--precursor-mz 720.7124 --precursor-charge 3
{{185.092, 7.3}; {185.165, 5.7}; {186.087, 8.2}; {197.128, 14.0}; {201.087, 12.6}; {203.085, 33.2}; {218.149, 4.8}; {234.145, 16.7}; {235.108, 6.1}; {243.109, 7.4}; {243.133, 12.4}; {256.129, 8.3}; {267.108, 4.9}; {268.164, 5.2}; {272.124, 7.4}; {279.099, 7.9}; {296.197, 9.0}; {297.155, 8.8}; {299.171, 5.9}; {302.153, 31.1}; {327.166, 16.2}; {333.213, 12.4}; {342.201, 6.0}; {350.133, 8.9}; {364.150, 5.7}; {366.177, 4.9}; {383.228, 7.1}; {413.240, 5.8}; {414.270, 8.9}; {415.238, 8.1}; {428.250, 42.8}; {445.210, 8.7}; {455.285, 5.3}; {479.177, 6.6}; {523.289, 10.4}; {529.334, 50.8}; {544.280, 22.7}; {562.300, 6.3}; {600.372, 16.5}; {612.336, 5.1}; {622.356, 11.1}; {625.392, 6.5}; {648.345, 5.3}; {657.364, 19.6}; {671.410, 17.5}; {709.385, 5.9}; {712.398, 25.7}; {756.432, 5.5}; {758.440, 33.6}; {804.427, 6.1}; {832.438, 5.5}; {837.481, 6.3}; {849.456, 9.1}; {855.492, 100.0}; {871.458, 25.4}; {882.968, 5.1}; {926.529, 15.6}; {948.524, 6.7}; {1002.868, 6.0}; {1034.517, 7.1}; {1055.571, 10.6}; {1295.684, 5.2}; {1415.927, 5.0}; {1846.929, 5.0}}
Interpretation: MAVIELVDYAEAPSAAPVVSK (0.99)
Mods: none
Molecular formula: C97H158N22O31S
Monoisotopic mass: 2159.1184 Da
Bonds covered: 17 of 20
Protein: Large ribosomal subunit protein bL17 (rplQ, Q8KAJ9)
Location: 110-130
Species: Chlorobaculum tepidum
Order taken from the database: M1-A2, P17-V18, S20-K21
Explained peaks:
m/z 185.092: internal PS
m/z 197.128: internal PV
m/z 201.087: internal AE
m/z 203.085: b2
m/z 234.145: y2
m/z 235.108: internal YA
m/z 243.133: internal IE
m/z 256.129: internal APS
m/z 268.164: internal APV
m/z 272.124: internal AEA
m/z 279.099: internal DY
m/z 296.197: internal PVV
m/z 302.153: b3
m/z 327.166: internal APSA
m/z 333.213: y3
m/z 342.201: internal VIE
m/z 350.133: internal DYA
m/z 364.150: internal YAE
m/z 383.228: internal PVVS
m/z 413.240: internal AVIE
m/z 414.270: y4-H2O
m/z 415.238: b4
m/z 428.250: y9++
m/z 455.285: internal VIEL
m/z 479.177: internal DYAE
m/z 523.289: internal PSAAPV
m/z 529.334: y5
m/z 544.280: b5
m/z 600.372: y6
m/z 657.364: b6
m/z 671.410: y7
m/z 756.432: b7
m/z 758.440: y8
m/z 837.481: y9-H2O
m/z 855.492: y9
m/z 871.458: b8
m/z 926.529: y10
m/z 1034.517: b9
m/z 1055.571: y11

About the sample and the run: Sample from Chlorobaculum tepidum TLS. The sample: material: whole cell lysate; time: 20 hours post incubation. Peptides were generated by digestion with trypsin. Fragment ions were generated by HCD.